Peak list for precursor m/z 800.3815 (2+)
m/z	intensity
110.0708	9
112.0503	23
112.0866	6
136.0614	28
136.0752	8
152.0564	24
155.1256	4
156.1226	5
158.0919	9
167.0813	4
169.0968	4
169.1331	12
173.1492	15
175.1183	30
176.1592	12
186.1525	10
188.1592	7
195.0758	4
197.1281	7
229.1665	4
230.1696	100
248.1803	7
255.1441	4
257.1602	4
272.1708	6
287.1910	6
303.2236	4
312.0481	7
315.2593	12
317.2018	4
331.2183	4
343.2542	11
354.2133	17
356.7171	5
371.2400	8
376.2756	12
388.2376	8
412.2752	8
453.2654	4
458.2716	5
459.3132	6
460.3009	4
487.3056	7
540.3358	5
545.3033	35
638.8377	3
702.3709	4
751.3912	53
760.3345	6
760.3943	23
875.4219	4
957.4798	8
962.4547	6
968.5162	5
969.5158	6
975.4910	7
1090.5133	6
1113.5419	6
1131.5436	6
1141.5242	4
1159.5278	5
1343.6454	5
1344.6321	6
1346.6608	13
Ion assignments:
mz,ion
175.1183,y1
371.2400,y3
458.2716,y4
545.3033,y5
875.4219,y8
962.4547,y9
1090.5133,y10
343.2542,b1
158.0919,y1-NH3
257.1602,y2-NH3
354.2133,y3-NH3
1159.5278,y11-H3PO4
412.2752,b2-H3PO4
540.3358,b3-H3PO4
957.4798,b7-H3PO4
1131.5436,b9-H3PO4
315.2593,a1
751.3912,parent-H3PO4++
112.0866,imm R-NH3
230.1696,cleaved tag
Match: (+229.16)-LS(+79.97)QSSQDSSPVR
Probability correct: 99%
Elemental formula: C59[13C]4H108N18[15N]O27P
Precursor error: -1.2 ppm
Matched intensity: 48%
Cleavages seen: 8 of 11

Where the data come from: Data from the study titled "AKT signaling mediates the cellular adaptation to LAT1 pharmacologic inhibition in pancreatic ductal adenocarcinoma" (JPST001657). Sample species: Homo sapiens. Peptides were generated by digestion with trypsin. The measurements were made on Q Exactive.